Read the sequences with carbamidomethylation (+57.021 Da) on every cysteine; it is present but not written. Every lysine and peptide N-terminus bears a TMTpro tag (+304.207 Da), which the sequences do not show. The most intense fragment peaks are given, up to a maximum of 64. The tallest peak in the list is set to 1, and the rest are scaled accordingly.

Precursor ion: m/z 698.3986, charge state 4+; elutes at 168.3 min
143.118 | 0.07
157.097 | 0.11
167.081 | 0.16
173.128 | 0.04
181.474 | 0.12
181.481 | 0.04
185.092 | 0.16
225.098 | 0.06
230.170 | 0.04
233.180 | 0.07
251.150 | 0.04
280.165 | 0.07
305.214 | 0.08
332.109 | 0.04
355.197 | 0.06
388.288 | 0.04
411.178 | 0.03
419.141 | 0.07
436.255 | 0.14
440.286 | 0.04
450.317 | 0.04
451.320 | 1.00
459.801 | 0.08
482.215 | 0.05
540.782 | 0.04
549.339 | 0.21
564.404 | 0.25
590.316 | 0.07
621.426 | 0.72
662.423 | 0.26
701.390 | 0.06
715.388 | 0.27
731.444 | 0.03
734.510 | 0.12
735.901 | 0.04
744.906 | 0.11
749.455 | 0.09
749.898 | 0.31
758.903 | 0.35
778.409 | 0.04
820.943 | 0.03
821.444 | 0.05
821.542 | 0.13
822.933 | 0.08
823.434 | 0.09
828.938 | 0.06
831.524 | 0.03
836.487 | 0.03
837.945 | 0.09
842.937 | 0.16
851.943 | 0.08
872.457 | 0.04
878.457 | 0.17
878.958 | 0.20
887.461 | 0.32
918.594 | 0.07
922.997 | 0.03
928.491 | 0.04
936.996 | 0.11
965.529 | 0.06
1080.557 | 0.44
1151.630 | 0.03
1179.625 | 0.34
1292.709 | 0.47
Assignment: MLISSEDVLHSWAVPSLGLK
Estimated confidence: firm, 99%
Monoisotopic mass: 2789.5647 Da
Error: +0.2 ppm
Cleavages seen: 19 of 19
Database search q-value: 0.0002
Observed mass: 2789.565 Da
Order taken from the database: none
Labelled peaks: 451.320 = y1 +K, 564.404 = y2 +L, 621.426 = y3 +G, 734.510 = y4 +L, 821.542 = y5 +S, 918.594 = y6 +P, 459.801 = y6++, 436.255 = b1 +M, 549.339 = b2 +L, 662.423 = b3 +I, 749.455 = b4 +S, 836.487 = b5 +S, 965.529 = b6 +E, 1080.557 = b7 +D, 1179.625 = b8 +V, 1292.709 = b9 +L, 715.388 = b10++ +H, 758.903 = b11++ +S, 851.943 = b12++ +W, 887.461 = b13++ +A, 936.996 = b14++ +V, 731.444 = b4-H2O, 749.898 = b11-H2O++, 842.937 = b12-H2O++, 878.457 = b13-H2O++, 1151.630 = a8, 157.097 = internal PS-CO, 167.081 = internal PS-H2O, 185.092 = internal PS, 225.098 = internal HS, 251.150 = internal LH, 332.109 = internal SED, 355.197 = internal AVPS, 411.178 = internal HSW, 419.141 = internal SSED, 482.215 = internal HSWA, 305.214 = whole tag, 878.958 = b13-H2O++ iso1

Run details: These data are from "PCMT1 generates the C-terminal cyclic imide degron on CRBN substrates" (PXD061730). Species listed for the study: Homo sapiens and Mus musculus. Sample conditions: run type: fraction series; material: hippocampus; tmt channels: wild type and Crbn knockout mice (4 each); fraction: 10. Protease used: trypsin. Mass spectrometer Orbitrap Eclipse, fragmentation HCD.